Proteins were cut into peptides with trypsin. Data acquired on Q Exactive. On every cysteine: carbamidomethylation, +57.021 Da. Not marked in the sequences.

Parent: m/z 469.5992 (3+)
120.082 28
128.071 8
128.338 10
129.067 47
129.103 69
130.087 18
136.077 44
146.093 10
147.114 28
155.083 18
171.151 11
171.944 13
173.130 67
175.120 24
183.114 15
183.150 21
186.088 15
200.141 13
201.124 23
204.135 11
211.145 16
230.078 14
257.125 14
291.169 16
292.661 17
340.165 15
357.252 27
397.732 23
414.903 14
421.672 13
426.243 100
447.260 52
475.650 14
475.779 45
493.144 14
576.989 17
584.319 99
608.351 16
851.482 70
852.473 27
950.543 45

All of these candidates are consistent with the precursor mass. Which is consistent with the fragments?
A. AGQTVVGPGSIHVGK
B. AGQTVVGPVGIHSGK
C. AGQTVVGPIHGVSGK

Option C: AGQTVVGPIHGVSGK.

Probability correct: 0.99
Matched peaks: 129.067 b2, 129.103 y1-H2O, 130.087 y1-NH3, 147.114 y1, 155.083 internal GP, 173.130 internal TV-CO, 183.114 internal TV-H2O, 183.150 internal PI-CO, 186.088 internal GQ, 201.124 internal TV, 204.135 y2, 211.145 internal PI, 257.125 b3, 291.169 y3, 292.661 y6^2+, 340.165 b4-H2O, 397.732 y8^2+, 426.243 y9^2+, 447.260 y5, 475.779 y10^2+, 584.319 y6, 851.482 y9, 950.543 y10